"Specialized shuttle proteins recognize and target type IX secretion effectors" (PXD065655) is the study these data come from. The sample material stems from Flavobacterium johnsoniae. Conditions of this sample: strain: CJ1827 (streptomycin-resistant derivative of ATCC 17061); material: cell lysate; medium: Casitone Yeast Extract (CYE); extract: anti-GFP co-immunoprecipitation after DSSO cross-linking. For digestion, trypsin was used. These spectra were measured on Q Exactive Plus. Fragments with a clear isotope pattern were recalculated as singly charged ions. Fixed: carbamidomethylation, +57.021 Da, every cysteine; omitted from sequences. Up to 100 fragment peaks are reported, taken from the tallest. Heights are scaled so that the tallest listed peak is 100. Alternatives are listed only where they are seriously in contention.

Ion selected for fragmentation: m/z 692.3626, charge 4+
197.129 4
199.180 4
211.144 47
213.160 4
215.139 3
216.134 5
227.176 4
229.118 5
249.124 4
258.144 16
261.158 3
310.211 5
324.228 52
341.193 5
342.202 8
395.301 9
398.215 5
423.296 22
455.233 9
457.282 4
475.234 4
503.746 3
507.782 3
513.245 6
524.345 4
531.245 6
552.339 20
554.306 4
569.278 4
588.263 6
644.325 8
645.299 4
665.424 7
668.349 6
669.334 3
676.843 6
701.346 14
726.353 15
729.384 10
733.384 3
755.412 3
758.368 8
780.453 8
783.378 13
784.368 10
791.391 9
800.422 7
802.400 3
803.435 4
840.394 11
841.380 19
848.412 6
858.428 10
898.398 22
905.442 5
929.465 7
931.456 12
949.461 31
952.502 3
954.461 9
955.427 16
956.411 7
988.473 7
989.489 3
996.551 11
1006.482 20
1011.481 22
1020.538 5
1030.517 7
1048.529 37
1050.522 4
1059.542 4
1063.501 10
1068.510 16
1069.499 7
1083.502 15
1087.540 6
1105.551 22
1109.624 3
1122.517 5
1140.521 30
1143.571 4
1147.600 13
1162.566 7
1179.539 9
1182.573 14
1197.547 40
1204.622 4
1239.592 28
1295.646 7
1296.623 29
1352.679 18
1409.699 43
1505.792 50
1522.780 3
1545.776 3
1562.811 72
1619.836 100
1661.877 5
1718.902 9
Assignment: no reliable match
Observed mass: 2765.421 Da